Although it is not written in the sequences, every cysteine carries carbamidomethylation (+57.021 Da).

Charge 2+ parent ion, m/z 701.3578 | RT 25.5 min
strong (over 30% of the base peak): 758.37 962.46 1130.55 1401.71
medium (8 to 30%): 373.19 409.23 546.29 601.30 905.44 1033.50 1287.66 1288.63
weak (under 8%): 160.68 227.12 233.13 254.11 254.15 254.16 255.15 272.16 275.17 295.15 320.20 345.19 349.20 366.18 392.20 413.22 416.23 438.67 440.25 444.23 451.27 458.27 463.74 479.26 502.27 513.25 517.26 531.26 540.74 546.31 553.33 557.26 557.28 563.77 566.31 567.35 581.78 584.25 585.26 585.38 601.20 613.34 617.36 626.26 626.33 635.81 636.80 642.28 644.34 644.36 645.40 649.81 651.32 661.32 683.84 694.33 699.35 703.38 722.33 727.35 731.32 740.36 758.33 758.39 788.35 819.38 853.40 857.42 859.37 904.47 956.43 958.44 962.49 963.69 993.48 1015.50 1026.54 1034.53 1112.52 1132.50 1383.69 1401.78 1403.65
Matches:
1. LSAPAGFPDHPHR - 99%
Calculated mass: 1400.6949 Da | Precursor error: +4.4 ppm | Neutral mass: 1400.701 Da | Residues the ladder does not order: P11-R13
Matched peaks:
409.23: y3
546.29: y4
661.32: y5
758.37: y6
905.44: y7
962.46: y8
1033.50: y9
517.26: y9++
1130.55: y10
601.30: y11++
1288.63: y12
272.16: b3
440.25: b5
644.34: b7
993.48: b10
295.15: y2-NH3
392.20: y3-NH3
740.36: y6-H2O
1015.50: y9-H2O
1112.52: y10-H2O
557.26: y10-NH3++
635.81: y12-H2O++
254.15: b3-H2O
479.26: b6-H2O
626.33: b7-H2O
1401.71: precursor
373.19: int(PAGF)
584.25: int(PDHPH)
585.26: int(PAGFPD)

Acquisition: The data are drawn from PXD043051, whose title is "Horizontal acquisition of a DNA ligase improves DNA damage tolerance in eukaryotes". This one is from Adineta vaga. Conditions of this sample: material: whole animal soluble protein extract. Protease: trypsin. Measurements were performed with timsTOF Pro as the instrument.